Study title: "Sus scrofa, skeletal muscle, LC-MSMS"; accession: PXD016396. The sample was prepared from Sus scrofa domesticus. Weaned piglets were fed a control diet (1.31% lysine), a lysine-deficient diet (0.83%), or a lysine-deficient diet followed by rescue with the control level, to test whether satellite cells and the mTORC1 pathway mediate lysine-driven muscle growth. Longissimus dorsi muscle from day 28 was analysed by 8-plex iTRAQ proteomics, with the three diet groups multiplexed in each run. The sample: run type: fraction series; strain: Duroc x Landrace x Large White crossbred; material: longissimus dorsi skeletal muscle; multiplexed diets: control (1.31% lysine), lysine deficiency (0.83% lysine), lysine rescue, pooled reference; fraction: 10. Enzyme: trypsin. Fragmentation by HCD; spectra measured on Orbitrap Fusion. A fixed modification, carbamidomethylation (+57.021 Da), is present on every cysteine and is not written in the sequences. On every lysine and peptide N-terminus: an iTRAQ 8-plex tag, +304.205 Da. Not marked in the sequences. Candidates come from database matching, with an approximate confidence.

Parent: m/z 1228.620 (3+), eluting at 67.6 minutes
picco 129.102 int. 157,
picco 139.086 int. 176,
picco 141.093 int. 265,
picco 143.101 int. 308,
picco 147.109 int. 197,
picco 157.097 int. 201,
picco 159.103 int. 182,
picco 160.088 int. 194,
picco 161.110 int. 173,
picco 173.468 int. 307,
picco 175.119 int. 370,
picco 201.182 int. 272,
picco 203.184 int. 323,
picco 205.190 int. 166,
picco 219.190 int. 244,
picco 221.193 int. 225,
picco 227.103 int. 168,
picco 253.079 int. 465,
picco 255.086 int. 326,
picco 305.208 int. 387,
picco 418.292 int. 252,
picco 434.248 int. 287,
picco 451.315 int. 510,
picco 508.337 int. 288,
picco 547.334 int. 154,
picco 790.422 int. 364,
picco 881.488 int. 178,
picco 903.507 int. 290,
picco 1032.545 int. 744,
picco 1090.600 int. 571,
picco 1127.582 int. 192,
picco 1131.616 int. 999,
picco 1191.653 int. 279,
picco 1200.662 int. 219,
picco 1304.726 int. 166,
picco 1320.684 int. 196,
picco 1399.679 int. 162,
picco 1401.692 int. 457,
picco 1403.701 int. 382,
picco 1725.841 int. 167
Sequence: ELQDIEVPESFSGELECIITPENIEGK
Conf.: 0.90
Modified residues: only the fixed ones
Molecular formula: C147[13C]14H259N37[15N]2O56S
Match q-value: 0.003
Precursor neutral mass: 3682.838 Da
Residues the ladder does not order: Q3-D4, P8-I18, P21-E25
Fragment annotation: 451.315 y1, 508.337 y2, 1090.600 y7, 1191.653 y8, 1304.726 y9, 434.248 b1, 547.334 b2, 790.422 b4, 903.507 b5, 1032.545 b6, 1131.616 b7, 305.208 cleaved tag